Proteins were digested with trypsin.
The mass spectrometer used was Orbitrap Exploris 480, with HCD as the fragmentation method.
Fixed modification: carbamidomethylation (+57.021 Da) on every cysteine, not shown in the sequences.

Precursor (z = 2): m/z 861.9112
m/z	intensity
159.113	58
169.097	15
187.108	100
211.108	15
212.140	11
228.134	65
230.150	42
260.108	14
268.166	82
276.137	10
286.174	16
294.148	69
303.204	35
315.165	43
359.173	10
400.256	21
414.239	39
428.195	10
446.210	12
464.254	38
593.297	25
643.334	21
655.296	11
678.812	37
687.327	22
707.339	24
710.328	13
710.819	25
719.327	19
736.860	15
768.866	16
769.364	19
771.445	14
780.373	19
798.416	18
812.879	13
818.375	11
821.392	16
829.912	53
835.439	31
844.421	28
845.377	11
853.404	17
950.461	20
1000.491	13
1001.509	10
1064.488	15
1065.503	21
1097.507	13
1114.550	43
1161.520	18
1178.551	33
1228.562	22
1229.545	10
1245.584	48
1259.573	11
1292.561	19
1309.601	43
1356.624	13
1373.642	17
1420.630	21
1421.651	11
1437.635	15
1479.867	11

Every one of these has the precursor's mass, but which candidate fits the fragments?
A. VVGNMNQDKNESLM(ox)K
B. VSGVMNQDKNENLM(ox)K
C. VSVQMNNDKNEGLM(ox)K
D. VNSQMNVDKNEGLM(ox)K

The answer is C.

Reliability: confident
Assignments: 159.113 a2 | 169.097 b2-H2O | 187.108 b2 | 228.134 internal-VQ | 230.150 y2-CH4SO | 260.108 internal-QM | 268.166 b3-H2O | 276.137 y2-H2O | 286.174 b3 | 294.148 y2 | 315.165 internal-SVQ | 359.173 internal-VQM | 400.256 y4-CH4SO | 414.239 b4 | 446.210 internal-SVQM | 464.254 y4 | 593.297 y5 | 655.296 y11++ | 687.327 y12-CH4SO++ | 707.339 y6 | 710.328 y12-H2O++ | 710.819 y12-NH3++ | 719.327 y12++ | 736.860 y13-CH4SO++ | 768.866 y13++ | 769.364 y13++ iso1 | 829.912 parent-CH4SO++ | 835.439 y7 | 853.404 parent-NH3++ | 950.461 y8 | 1064.488 y9 | 1114.550 y10-CH4SO | 1161.520 y10-NH3 | 1178.551 y10 | 1245.584 y11-CH4SO | 1259.573 b11 | 1292.561 y11-NH3 | 1309.601 y11 | 1373.642 y12-CH4SO | 1420.630 y12-NH3 | 1437.635 y12